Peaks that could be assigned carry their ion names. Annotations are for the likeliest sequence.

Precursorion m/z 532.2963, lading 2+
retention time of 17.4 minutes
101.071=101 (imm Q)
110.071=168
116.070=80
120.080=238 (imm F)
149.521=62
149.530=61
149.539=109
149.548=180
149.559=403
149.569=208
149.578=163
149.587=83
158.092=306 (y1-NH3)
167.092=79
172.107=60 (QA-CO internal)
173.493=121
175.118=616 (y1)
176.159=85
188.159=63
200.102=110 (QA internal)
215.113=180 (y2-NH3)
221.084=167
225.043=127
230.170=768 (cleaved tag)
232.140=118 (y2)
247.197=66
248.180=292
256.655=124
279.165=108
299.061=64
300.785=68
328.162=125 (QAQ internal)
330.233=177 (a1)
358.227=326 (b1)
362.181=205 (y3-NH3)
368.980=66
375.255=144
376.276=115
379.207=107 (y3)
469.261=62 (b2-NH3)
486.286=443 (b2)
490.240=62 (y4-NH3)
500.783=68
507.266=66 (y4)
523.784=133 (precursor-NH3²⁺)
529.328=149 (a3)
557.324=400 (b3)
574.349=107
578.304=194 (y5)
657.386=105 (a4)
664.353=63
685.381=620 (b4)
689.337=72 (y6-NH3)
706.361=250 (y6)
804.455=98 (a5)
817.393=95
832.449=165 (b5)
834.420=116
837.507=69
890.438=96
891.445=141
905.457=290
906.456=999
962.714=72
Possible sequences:
- [+229.1629]-QQAQFGR, 99%
Elemental formula: C43[13C]4H75N14[15N]O13
Precursor mass error: +0.7 ppm
Backbone bonds with an ion: 6 of 6
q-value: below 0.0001
Observed mass: 1062.578 Da
Order not shown by the fragments: none

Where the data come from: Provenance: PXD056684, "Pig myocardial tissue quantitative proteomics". The sample analysed here came from Sus scrofa domesticus. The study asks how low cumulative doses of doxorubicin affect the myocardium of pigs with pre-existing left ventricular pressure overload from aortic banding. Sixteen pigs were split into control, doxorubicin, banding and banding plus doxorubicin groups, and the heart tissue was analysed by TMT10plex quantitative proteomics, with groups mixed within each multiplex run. Experimental condition: strain: Large White; material: myocardial tissue. Peptides were produced with trypsin as the protease. Run on Orbitrap Fusion, fragmented with HCD.